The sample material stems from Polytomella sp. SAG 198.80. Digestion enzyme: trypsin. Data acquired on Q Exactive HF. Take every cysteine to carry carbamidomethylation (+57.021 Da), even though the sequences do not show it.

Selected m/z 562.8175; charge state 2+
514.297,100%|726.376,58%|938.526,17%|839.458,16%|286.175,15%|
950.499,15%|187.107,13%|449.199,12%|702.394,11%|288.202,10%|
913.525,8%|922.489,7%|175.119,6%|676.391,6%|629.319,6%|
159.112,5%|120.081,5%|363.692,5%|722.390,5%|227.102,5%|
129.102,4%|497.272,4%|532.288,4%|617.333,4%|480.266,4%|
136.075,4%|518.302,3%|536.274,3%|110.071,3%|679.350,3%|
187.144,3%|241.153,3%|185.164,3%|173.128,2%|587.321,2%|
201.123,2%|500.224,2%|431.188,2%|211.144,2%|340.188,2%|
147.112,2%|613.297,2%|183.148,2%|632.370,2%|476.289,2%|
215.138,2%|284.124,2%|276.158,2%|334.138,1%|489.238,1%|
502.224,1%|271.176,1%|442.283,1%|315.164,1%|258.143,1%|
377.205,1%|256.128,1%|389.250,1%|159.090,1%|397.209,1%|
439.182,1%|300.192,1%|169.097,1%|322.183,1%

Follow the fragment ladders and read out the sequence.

With a charge of 2+, the precursor at m/z 562.8175 amounts to 1123.620 Da as a neutral molecule.

We read the y series from the C-terminus, starting from water plus a proton (19.018):
y1 175.119: +156.101 = R
y2 288.202: +113.083 = L/I
y4 514.297: +226.095 = a gap, perhaps E + P
y5 629.319: +115.022 = D
y6 726.376: +97.057 = P
y7 839.458: +113.082 = L/I
y8 938.526: +99.068 = V
Step from the final y ion to the whole peptide (MH+): 186.10 = a gap, perhaps S + V

For the b series, read from the N-terminus and start from a proton (1.007):
b2 187.107: +186.100 = a gap, perhaps S + V
b3 286.175: +99.068 = V

So far the sequence reads [gap 186.100]VLPD[gap 226.095]LR, with masses in place of the unread parts. Mass does not tell L from I, so L stands for either.

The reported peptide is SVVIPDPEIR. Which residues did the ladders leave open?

186.100: SV, 186.100 by calculation
226.095: PE, 226.095 by calculation
Total: 1123.624 Da calculated, 1123.620 Da from the precursor.

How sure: very strong, 99%
Ions assigned:
mz,ion
175.119,y1
288.202,y2
514.297,y4
629.319,y5
315.164,y5++
726.376,y6
363.692,y6++
839.458,y7
938.526,y8
187.107,b2
286.175,b3
271.176,y2-NH3
497.272,y4-NH3
169.097,b2-H2O
159.112,a2
183.148,int. IP-CO
211.144,int. IP
227.102,int. PE
340.188,int. PEI
439.182,int. PDPE